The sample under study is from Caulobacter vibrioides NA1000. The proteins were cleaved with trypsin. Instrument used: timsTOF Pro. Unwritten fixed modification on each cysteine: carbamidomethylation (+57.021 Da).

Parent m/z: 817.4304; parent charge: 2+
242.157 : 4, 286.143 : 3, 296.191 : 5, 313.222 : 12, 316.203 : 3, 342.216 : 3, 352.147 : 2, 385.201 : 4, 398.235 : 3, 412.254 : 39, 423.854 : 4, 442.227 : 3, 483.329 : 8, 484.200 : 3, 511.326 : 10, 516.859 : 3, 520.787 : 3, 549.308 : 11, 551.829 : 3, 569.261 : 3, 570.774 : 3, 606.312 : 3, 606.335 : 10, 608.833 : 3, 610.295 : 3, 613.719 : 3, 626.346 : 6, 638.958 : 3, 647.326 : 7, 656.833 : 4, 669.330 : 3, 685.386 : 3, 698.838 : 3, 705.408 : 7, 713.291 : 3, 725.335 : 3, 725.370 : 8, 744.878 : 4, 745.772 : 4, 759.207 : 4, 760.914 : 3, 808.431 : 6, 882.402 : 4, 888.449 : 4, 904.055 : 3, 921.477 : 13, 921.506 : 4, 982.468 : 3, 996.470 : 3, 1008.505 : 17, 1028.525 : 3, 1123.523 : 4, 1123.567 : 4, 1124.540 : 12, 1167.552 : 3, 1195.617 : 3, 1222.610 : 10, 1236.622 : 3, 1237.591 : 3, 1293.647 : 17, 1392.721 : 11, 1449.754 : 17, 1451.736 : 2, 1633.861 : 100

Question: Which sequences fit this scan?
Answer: LAGVGLDSSEVGHPPAK
Estimated confidence: 0.99
Other possibilities: none

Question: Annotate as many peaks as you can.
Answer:
- 1633.861: prec+
- 412.254: y4+
- 1008.505: y10+
- 1293.647: y13+
- 1449.754: y15+
- 921.477: y9+
- 549.308: y5+
- 1392.721: y14+
- 1222.610: b13+
- 511.326: b6+
- 606.335: y6+
- 725.370: y15++
- 483.329: a6+
- 705.408: y7+
- 647.326: y13++
- 626.346: b7+
- 808.431: prec-H2O++
- 1123.523: y11+
- 610.295: y12-NH3++
- 1028.525: b11+
- 1236.622: y12+
- 398.235: b5+

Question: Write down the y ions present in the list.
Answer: y4, y5, y6, y7, y9, y10, y11, y12, y13, y14 and y15.

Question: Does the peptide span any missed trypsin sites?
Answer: The peptide contains none.

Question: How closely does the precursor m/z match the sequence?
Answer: The m/z should be 817.4308 in theory, so the error is -0.5 ppm.